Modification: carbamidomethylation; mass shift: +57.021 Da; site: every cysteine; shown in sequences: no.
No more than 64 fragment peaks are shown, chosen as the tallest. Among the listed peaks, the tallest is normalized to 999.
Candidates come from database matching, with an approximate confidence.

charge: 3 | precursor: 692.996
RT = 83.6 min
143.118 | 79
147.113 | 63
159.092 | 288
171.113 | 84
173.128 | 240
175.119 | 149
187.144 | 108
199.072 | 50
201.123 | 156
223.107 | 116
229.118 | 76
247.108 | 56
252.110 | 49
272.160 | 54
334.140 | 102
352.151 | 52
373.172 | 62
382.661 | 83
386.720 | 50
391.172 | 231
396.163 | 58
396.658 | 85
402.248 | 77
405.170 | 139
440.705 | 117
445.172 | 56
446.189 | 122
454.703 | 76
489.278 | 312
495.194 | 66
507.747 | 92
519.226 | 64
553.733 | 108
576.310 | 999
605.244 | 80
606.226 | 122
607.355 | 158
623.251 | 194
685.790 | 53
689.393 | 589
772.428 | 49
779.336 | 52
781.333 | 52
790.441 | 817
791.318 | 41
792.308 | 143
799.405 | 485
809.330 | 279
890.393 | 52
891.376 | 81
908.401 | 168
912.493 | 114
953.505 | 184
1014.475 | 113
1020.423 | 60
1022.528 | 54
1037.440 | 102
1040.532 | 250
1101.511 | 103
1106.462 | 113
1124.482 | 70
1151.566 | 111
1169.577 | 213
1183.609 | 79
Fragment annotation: 175.12 y1; 402.25 y3; 489.28 y4; 576.31 y5; 689.39 y6; 790.44 y7; 953.51 y8; 1040.53 y9; 1169.58 y10; 495.19 b4; 623.25 b5; 809.33 b6; 405.17 b6++; 908.40 b7; 454.70 b7++; 1037.44 b8; 519.23 b8++; 1124.48 b9; 772.43 y7-H2O; 386.72 y7-H2O++; 1022.53 y9-H2O; 1151.57 y10-H2O; 605.24 b5-H2O; 606.23 b5-NH3; 791.32 b6-H2O; 792.31 b6-NH3; 396.16 b6-H2O++; 396.66 b6-NH3++; 890.39 b7-H2O; 891.38 b7-NH3; 446.19 b7-NH3++; 1020.42 b8-NH3; 1106.46 b9-H2O; 553.73 b9-H2O++; 685.79 b11-H2O++; 781.33 a6; 173.13 internal LS-CO; 201.12 internal LS; 229.12 internal VE; 252.11 internal HN; 334.14 internal SYT-H2O; 352.15 internal SYT; 159.09 imm(W)
Sequence: QDHNQWVESYTLSSNLR, probability 99%
PTMs: none; Chemical formula: C89H133N27O31; Calculated monoisotopic mass: 2075.9661 Da; Bonds covered: 12 of 16; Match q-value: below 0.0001; Protein: Uncharacterized protein (NEMVEDRAFT_v1g247592, A7SV43); Species: Nematostella vectensis; Observed mass: 2075.966 Da; Order not shown by the fragments: Q1-N4, N15-L16

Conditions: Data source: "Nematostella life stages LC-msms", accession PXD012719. The sample derives from Nematostella vectensis. The peptides come from proteins digested with trypsin. Recorded with HCD fragmentation (instrument: Q Exactive).